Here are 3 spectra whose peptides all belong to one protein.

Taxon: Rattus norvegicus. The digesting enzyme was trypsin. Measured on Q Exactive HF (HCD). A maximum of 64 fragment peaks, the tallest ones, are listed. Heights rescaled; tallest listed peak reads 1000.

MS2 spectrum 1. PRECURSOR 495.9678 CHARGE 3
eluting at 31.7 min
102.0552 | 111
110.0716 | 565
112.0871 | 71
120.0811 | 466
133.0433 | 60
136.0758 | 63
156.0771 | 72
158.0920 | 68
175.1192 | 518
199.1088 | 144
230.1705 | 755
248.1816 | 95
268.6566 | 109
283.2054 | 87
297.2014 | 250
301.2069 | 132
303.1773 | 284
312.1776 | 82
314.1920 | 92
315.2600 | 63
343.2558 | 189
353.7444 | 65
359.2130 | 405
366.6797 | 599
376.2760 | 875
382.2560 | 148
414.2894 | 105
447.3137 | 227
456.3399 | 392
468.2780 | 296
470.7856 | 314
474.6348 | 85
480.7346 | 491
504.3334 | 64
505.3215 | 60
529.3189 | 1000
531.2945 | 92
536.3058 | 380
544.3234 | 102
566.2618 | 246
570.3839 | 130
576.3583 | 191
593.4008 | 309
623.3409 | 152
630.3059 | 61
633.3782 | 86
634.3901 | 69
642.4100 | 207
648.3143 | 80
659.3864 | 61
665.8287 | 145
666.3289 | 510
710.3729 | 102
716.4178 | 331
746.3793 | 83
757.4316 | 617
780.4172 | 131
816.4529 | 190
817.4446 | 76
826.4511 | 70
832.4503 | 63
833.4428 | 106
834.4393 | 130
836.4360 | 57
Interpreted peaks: 376.2760 (y1), 447.3137 (y2), 576.3583 (y3), 780.4172 (y5), 343.2558 (b1), 456.3399 (b2), 593.4008 (b3), 297.2014 (b3 2+), 353.7444 (b4 2+), 382.2560 (b5 2+), 716.4178 (y5-CH4SO), 315.2600 (a1), 474.6348 (precursor-CH4SO 3+), 102.0552 (immonium E), 110.0716 (immonium H), 230.1705 (intact tag)
Likeliest peptide: [+229.1629]-ILHLGM[+15.9949]EAK[+229.1629]
Match probability: 99%
Other contenders: nothing close

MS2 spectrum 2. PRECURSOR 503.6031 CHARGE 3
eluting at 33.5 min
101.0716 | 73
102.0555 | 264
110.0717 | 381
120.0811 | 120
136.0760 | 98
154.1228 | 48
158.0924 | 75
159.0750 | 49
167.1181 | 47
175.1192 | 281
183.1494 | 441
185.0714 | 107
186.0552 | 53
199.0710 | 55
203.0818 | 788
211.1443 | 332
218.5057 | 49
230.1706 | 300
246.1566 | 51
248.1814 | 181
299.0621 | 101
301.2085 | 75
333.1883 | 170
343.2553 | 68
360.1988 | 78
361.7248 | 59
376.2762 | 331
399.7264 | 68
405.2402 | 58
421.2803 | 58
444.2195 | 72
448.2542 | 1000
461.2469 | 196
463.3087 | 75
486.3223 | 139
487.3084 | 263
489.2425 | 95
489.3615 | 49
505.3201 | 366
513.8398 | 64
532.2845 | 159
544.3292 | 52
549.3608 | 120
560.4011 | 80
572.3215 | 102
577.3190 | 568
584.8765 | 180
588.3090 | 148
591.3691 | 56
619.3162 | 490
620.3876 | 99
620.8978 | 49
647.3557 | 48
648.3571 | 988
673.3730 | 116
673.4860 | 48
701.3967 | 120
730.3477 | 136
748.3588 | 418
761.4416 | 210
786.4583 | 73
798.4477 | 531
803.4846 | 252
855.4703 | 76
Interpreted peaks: 175.1192 (y1), 246.1566 (y2), 333.1883 (y3), 461.2469 (y4), 532.2845 (y5), 619.3162 (y6), 748.3588 (y7), 301.2085 (b1), 577.3190 (b3), 648.3571 (b4), 761.4416 (b5), 158.0924 (y1-NH3), 444.2195 (y4-NH3), 730.3477 (y7-H2O), 101.0716 (immonium Q), 102.0555 (immonium E), 120.0811 (immonium F), 230.1706 (intact tag)
Likeliest peptide: [+229.1629]-AFEAIESAQSAR
Match probability: 99%
Other contenders: nothing close

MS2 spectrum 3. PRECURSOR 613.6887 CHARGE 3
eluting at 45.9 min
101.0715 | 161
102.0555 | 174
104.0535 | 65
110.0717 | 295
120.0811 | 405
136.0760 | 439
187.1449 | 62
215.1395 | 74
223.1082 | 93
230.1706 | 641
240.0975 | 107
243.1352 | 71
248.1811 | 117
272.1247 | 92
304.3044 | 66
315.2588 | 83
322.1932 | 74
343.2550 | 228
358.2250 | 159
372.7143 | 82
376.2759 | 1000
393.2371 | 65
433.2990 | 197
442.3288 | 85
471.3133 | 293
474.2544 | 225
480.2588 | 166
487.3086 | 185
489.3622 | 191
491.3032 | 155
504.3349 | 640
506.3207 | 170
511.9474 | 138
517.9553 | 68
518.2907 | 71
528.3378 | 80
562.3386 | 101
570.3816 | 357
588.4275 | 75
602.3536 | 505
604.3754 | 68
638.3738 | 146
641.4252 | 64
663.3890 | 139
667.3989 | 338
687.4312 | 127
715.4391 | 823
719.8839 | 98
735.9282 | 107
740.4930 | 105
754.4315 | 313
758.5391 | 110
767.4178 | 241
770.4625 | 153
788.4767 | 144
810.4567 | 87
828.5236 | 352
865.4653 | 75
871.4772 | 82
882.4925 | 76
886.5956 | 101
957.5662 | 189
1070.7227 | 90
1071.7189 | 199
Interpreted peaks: 376.2759 (y1), 504.3349 (y2), 667.3989 (y3), 754.4315 (y4), 882.4925 (y5), 471.3133 (b2), 602.3536 (b3), 715.4391 (b4), 828.5236 (b5), 957.5662 (b6), 487.3086 (y2-NH3), 865.4653 (y5-NH3), 215.1395 (int LE-CO), 243.1352 (int LE), 101.0715 (immonium Q), 102.0555 (immonium E), 104.0535 (immonium M), 136.0760 (immonium Y), 230.1706 (intact tag)
Likeliest peptide: [+229.1629]-QIMLLEQSYQK[+229.1629]
Match probability: 98%
Other contenders: nothing close

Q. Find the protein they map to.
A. Vacuolar protein sorting 13 homolog C (Vps13c, A0A8I5ZMR7).